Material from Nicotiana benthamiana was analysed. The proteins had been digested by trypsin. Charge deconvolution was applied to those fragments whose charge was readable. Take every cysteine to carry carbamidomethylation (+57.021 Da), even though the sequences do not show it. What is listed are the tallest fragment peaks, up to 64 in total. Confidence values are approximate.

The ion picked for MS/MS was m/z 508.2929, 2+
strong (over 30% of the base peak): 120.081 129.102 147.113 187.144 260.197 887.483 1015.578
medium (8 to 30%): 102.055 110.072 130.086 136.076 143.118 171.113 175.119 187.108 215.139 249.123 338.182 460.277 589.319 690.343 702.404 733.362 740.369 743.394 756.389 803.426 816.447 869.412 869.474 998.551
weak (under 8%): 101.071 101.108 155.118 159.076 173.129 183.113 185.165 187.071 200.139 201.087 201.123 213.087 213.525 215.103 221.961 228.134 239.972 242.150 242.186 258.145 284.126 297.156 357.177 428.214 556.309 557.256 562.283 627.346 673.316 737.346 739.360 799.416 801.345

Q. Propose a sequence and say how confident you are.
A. KANLEAELK
Certainty: firm

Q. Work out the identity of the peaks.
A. 101.11 a1, 102.06 E immonium, 129.10 y1-H2O, 130.09 y1-NH3, 147.11 y1, 183.11 b2-NH3, 200.14 b2, 242.19 y2-H2O, 260.20 y2, 297.16 b3-NH3, 357.18 internal-NLE, 428.21 internal-ANLE, 460.28 y4, 556.31 b5, 589.32 y5, 627.35 b6, 702.40 y6, 739.36 b7-NH3, 756.39 b7, 799.42 y7-NH3, 816.45 y7, 869.47 b8, 887.48 y8, 1015.58 precursor